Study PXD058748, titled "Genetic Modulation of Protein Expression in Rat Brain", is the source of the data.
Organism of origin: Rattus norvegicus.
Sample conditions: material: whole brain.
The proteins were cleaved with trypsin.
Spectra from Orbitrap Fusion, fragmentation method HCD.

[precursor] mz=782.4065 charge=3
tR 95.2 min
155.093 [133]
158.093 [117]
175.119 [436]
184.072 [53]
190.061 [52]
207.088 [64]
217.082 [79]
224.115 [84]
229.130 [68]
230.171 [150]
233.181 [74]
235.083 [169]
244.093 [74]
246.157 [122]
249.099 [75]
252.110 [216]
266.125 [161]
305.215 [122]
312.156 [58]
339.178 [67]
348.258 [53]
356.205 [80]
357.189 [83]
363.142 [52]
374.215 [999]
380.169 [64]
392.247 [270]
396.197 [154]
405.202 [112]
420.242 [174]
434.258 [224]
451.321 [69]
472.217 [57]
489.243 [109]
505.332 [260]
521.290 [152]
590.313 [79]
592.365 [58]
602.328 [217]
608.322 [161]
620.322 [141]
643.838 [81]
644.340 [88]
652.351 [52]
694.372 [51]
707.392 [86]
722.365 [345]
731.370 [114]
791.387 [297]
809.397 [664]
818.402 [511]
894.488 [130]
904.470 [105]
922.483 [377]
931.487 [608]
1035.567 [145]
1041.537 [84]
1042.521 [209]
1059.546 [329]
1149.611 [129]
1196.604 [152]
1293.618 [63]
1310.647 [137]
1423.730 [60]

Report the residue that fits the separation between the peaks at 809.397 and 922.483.
Spacing 113.086 -> leucine or isoleucine (L/I), residue mass 113.084.

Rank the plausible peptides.
[+304.2071]-ESSNSLLNHQLSEIDQAR, 99%

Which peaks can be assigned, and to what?
| m/z | ion |
|---|---|
| 158.093 | y1-17 |
| 175.119 | y1 |
| 217.082 | int SE |
| 224.115 | int NH-28 |
| 229.130 | y2-17 |
| 244.093 | int DQ |
| 246.157 | y2 |
| 252.110 | int NH |
| 266.125 | int HQ |
| 305.215 | tag ion |
| 356.205 | y3-18 |
| 357.189 | y3-17 |
| 374.215 | y3 |
| 380.169 | int NHQ |
| 434.258 | b1 |
| 472.217 | y4-17 |
| 489.243 | y4 |
| 521.290 | b2 |
| 590.313 | b3-18 |
| 602.328 | y5 |
| 608.322 | b3 |
| 643.838 | b9^2+ |
| 644.340 | b9^2+ 13C |
| 694.372 | a4 |
| 722.365 | b4 |
| 731.370 | y6 |
| 791.387 | b5-18 |
| 809.397 | b5 |
| 818.402 | y7 |
| 894.488 | a6 |
| 904.470 | b6-18 |
| 922.483 | b6 |
| 931.487 | y8 |
| 1035.567 | b7 |
| 1041.537 | y9-18 |
| 1042.521 | y9-17 |
| 1059.546 | y9 |
| 1149.611 | b8 |
| 1196.604 | y10 |
| 1293.618 | y11-17 |
| 1310.647 | y11 |
| 1423.730 | y12 |

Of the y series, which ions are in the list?
y1, y2, y3, y4, y5, y6, y7, y8, y9, y10, y11 and y12.

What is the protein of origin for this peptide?
HBS1-like protein (Hbs1l, Q6AXM7), residues 59 to 76; it is shared, with other genes numbering 1.

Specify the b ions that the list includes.
b1, b2, b3, b4, b5, b6, b7, b8 and b9.